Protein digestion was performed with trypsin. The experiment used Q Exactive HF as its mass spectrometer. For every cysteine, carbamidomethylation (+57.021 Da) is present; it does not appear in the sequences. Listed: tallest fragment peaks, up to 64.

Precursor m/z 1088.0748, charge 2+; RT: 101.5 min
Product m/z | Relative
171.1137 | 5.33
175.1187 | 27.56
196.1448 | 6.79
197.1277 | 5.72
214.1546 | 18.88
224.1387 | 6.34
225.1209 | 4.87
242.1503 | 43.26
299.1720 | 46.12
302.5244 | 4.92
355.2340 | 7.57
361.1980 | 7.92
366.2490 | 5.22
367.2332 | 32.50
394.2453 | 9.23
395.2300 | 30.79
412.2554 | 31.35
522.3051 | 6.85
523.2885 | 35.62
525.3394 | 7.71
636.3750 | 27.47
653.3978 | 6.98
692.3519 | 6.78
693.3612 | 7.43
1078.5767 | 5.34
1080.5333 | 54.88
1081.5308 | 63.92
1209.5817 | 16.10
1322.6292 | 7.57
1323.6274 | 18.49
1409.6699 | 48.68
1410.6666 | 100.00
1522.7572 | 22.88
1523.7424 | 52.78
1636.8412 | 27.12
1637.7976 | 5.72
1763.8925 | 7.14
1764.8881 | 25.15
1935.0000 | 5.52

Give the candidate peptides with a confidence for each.
#1 QLGIQLISNQPQYSMLWR: 0.99

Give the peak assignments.
y8 13C at 1081.5308, y8 at 1080.5333, y11 at 1409.6699, b3 at 299.1720, b2 at 242.1503, b5-NH3 at 523.2885, b4 at 412.2554, b4-NH3 at 395.2300, y1 at 175.1187, b6-NH3 at 636.3750, y12 at 1522.7572, a2 at 214.1546, b4-H2O at 394.2453, y2 at 361.1980, internal-IQL at 355.2340, y10 at 1322.6292, y14 at 1763.8925, b6 at 653.3978, b5-H2O at 522.3051, y5 at 692.3519, b2-H2O at 224.1387, internal-LG at 171.1137, b2-NH3 at 225.1209

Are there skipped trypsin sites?
No.

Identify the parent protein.
Aldo/keto reductase (DC432_02980, A0A2T7WXY4, Microbacterium testaceum), residues 169 to 186 (not unique: other genes encoding it, 5).

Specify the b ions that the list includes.
b2, b3, b4 and b6.

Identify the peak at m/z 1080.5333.
m/z 1080.5333 is due to y8, that is, the last 8 residues (PQYSMLWR), charge 1+.